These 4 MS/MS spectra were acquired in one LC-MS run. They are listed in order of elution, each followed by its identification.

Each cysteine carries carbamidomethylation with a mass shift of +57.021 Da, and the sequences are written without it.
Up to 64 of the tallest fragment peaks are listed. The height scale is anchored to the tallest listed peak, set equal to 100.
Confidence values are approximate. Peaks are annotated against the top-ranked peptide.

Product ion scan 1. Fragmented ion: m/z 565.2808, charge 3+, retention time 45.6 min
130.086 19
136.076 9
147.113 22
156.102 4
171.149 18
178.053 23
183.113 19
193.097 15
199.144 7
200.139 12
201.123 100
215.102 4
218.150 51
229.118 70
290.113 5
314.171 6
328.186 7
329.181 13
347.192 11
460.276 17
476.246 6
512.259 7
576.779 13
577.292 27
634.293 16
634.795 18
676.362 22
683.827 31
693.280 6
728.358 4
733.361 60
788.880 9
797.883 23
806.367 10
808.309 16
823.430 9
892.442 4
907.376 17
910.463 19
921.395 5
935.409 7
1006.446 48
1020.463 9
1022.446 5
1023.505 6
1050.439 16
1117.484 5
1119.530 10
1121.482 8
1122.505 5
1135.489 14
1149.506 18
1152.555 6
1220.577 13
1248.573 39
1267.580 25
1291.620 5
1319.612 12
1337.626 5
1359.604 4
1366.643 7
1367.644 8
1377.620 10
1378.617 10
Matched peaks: y1-NH3 (130.086) | imm Y (136.076) | y1 (147.113) | internal-VV-CO (171.149) | internal-VV (199.144) | y2-H2O (200.139) | a2 (201.123) | internal-VD (215.102) | y2 (218.150) | b2 (229.118) | internal-VVD (314.171) | b3 (328.186) | y3-H2O (329.181) | y3 (347.192) | y4 (460.276) | y8²⁺ (512.259) | y9²⁺ (576.779) | y10²⁺ (634.293) | y10²⁺ M+1 (634.795) | y11²⁺ (683.827) | y12²⁺ (733.361) | y13-H2O²⁺ (788.880) | y13²⁺ (797.883) | y8 (1023.505) | b9 (1119.530) | y9 (1152.555) | y10 (1267.580) | y11 (1366.643) | y11 M+1 (1367.644)
Peptide call: VEVVDEERYDIEAK
Assignment confidence: 99%
Bond coverage: 11 of 13
Order not shown by the fragments: E7-Y9
Probable second peptide in the scan: GYSFVTTAER, 2+, precursor 565.78. Ions: y4 (476.246) | y5 (577.292) | y6 (676.362) | y7 (823.430) | y8 (910.463)

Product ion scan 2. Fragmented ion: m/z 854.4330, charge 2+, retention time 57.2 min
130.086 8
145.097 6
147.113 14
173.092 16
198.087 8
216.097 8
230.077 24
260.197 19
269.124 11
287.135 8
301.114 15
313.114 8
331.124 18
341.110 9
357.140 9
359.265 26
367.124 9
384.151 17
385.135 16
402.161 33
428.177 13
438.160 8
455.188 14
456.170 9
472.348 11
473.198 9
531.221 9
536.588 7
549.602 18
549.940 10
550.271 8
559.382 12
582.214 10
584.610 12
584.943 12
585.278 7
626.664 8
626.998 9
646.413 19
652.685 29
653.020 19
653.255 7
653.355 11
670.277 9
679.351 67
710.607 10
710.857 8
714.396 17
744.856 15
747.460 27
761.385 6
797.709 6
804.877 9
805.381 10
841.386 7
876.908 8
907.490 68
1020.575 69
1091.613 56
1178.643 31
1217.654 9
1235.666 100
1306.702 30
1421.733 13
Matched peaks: y1-NH3 (130.086) | a2 (145.097) | y1 (147.113) | b2 (173.092) | internal-TN-H2O (198.087) | internal-TN (216.097) | internal-ND (230.077) | y2 (260.197) | b3-H2O (269.124) | b3 (287.135) | internal-NDA (301.114) | internal-TND-H2O (313.114) | internal-TND (331.124) | y3 (359.265) | b4-H2O (384.151) | b4-NH3 (385.135) | b4 (402.161) | b5-H2O (455.188) | b5-NH3 (456.170) | y4 (472.348) | b5 (473.198) | y5 (559.382) | y6 (646.413) | b8-H2O (670.277) | y7 (747.460) | y8 (907.490) | y9 (1020.575) | y10 (1091.613) | y11 (1178.643) | y12-H2O (1217.654) | y12 (1235.666) | y13 (1306.702) | y14 (1421.733)
Peptide call: ATNDAGSALCTSSIVIK
Assignment confidence: 99%
Bond coverage: 15 of 16
Order not shown by the fragments: A1-T2

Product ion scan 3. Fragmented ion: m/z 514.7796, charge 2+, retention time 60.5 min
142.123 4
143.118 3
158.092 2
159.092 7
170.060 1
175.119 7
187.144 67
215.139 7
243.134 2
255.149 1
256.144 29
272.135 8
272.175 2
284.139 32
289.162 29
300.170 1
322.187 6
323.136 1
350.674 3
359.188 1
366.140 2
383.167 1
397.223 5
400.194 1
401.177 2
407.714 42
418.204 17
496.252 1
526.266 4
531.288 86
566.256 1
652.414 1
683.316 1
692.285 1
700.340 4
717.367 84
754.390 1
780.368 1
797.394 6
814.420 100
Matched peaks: y1-NH3 (158.092) | imm W (159.092) | y1 (175.119) | a2 (187.144) | b2 (215.139) | internal-LE (243.134) | internal-PW-CO (256.144) | y2-NH3 (272.135) | internal-WL-CO (272.175) | internal-PW (284.139) | y2 (289.162) | internal-WL (300.170) | y5-NH3²⁺ (350.674) | y5²⁺ (359.188) | internal-IPW (397.223) | y3-H2O (400.194) | y3-NH3 (401.177) | y6²⁺ (407.714) | y3 (418.204) | internal-PWLE (526.266) | y4 (531.288) | y5-NH3 (700.340) | y5 (717.367) | y6-NH3 (797.394) | y6 (814.420)
Peptide call: TIPWLENR
Assignment confidence: 99%
Bond coverage: 6 of 7
Order not shown by the fragments: T1-I2

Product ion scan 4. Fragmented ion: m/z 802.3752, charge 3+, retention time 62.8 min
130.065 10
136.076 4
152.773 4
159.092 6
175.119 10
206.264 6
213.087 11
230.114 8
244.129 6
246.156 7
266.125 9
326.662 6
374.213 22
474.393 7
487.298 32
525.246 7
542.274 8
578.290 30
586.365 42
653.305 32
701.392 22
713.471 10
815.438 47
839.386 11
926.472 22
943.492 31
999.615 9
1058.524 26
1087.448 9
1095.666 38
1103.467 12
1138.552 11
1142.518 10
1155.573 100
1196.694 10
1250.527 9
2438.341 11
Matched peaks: imm Y (136.076) | imm W (159.092) | y1 (175.119) | internal-PD (213.087) | y2 (246.156) | internal-HQ (266.125) | b5-H2O²⁺ (326.662) | y3 (374.213) | y4 (487.298) | b4-NH3 (525.246) | b4 (542.274) | y10²⁺ (578.290) | y5 (586.365) | b5-NH3 (653.305) | y6 (701.392) | y7 (815.438) | b6-NH3 (839.386) | y8-NH3 (926.472) | y8 (943.492) | y9 (1058.524) | b8 (1103.467) | y10-NH3 (1138.552) | y10 (1155.573) | b9 (1250.527)
Peptide call: QYLHQWSCFPDQNDVIQAR
Assignment confidence: 99%
Bond coverage: 12 of 18
Order not shown by the fragments: Q1-H4, Q5-C8

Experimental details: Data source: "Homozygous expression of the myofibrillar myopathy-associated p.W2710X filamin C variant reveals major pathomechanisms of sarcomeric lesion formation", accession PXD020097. The sample was obtained from Mus musculus. The sample: material: soleus muscle fiber sarcoplasm, laser-microdissected; extract: tryptic digest. The proteins were cleaved with trypsin. Instrument: Q Exactive.